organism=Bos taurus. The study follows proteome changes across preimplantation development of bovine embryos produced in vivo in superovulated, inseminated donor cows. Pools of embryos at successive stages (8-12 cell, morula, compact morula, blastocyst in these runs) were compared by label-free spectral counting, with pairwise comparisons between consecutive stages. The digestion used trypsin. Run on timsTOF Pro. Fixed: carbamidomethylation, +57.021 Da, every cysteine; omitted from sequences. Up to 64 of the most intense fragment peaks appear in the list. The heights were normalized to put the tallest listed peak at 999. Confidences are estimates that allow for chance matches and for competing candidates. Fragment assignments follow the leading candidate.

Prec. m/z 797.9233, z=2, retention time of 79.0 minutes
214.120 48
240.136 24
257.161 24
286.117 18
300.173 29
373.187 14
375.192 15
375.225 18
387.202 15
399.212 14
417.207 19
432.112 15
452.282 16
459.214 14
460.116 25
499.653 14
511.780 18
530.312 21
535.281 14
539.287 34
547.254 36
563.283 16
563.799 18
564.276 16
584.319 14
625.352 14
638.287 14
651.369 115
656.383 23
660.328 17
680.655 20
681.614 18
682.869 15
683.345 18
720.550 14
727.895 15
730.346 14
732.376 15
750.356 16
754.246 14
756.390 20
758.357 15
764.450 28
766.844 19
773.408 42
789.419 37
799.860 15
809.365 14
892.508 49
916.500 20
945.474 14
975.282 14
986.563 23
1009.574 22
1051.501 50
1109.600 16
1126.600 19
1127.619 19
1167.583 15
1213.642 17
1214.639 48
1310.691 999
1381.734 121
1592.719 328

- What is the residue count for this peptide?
  15 amino acid residues.

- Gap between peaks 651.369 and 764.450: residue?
  Gap: 113.081 | Match: leucine or isoleucine (L/I) | Residue mass: 113.084

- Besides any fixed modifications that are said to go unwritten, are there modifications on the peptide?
  Negative.

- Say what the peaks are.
  375.225: y3 +DLK | 651.369: y5 +LY | 764.450: y6 +L | 892.508: y7 +Q | 1126.600: y9 +SF | 1213.642: y10 +S | 1310.691: y11 +P | 1381.734: y12 +A | 214.120: b3 +AAA | 511.780: y8-NH3^2+ | 1109.600: y9-NH3 | 682.869: y12-NH3^2+ | 789.419: precursor-NH3^2+ | 240.136: int AAP | 660.328: int PSSFQL

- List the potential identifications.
  AAAAPSSFQLLYDLK
Match confidence: 99%

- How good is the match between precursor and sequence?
  Calculation gives m/z 797.9274, hence an error of -5.1 ppm.